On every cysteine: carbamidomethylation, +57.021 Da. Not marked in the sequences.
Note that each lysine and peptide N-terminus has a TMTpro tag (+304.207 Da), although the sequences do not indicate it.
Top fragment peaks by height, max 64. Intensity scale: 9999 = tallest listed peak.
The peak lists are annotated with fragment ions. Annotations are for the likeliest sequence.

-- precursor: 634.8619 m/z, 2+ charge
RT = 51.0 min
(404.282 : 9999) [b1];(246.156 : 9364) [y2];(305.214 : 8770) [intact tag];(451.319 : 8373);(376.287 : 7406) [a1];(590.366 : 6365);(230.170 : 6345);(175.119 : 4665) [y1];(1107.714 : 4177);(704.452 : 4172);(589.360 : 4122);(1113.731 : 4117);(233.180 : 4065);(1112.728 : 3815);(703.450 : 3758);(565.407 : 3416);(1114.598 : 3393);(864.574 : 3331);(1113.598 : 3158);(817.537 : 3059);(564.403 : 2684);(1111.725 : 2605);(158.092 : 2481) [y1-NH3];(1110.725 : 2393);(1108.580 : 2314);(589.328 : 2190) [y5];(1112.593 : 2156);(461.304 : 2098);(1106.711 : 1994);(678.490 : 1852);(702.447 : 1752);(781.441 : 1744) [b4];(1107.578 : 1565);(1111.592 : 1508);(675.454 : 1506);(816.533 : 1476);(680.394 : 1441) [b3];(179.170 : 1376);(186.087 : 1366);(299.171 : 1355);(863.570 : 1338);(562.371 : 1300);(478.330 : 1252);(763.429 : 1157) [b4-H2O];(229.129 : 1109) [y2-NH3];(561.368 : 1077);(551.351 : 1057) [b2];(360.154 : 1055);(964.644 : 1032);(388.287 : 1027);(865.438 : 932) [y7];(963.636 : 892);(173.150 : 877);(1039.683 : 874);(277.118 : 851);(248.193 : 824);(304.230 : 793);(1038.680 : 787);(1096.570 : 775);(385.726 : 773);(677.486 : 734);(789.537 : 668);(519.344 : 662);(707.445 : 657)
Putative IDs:
#1 VFETLEAR - firm
Elemental formula: C51[13C]7H94N12[15N]2O17
Monoisotopic mass: 1267.7097 Da
Precursor mass error: -0.4 ppm
Intensity explained: 31%
Bonds covered: 6 of 7
Protein match: Nuclear factor NF-kappa-B p105 subunit (Nfkb1, Q63369)
Position in protein: 148-155
Organism: Rattus norvegicus
Residues whose order the peaks leave open: L5-E6

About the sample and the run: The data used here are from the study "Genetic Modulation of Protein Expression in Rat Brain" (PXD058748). The sample originates from Rattus norvegicus. Recorded for this sample: material: whole brain. Digestion enzyme: trypsin. Mass spectrometer Orbitrap Fusion, fragmentation HCD.